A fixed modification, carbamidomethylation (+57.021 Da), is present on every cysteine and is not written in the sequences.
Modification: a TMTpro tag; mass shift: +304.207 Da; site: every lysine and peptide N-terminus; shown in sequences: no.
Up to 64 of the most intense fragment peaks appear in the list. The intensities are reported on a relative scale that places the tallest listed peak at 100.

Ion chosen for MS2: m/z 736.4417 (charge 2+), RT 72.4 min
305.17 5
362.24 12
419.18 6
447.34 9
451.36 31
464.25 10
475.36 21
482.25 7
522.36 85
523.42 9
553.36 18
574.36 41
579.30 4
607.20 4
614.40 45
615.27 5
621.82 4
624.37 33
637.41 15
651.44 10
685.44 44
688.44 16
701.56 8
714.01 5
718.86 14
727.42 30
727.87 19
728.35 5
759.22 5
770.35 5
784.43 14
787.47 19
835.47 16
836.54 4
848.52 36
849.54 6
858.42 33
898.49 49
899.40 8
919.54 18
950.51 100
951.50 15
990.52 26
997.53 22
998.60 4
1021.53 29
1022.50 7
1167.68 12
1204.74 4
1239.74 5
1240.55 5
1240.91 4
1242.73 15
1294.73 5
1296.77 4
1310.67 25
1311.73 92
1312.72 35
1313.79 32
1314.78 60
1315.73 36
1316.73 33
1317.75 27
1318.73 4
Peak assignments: 950.51 b6; 522.36 y2; 898.49 y5; 574.36 b3; 451.36 y1; 727.42 prec-H2O++; 1021.53 b7; 997.53 y6; 475.36 b2; 688.44 b4; 835.47 b5; 637.41 y3; 951.50 b6 isotope; 784.43 y4; 362.24 b1; 447.34 a2; 523.42 y2 isotope; 899.40 y5 isotope; 1022.50 b7 isotope; 998.60 y6 isotope; 836.54 b5 isotope
Peptide: GLVNFDAK
Confidence: 99%
Formula: C55[13C]14H112N12[15N]4O18
Error: -0.2 ppm
Share of listed intensity explained: 40%
Backbone bonds with an ion: 7 of 7
Precursor neutral mass: 1470.869 Da

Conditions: Derived from Streptomyces formicae. Sample details: material: whole-cell biomass; medium: SFM agar; time: 5 days growth. Digest: trypsin. Data were collected with CID fragmentation on Orbitrap Eclipse. Fragments were measured at unit resolution, so match them within 0.5 m/z.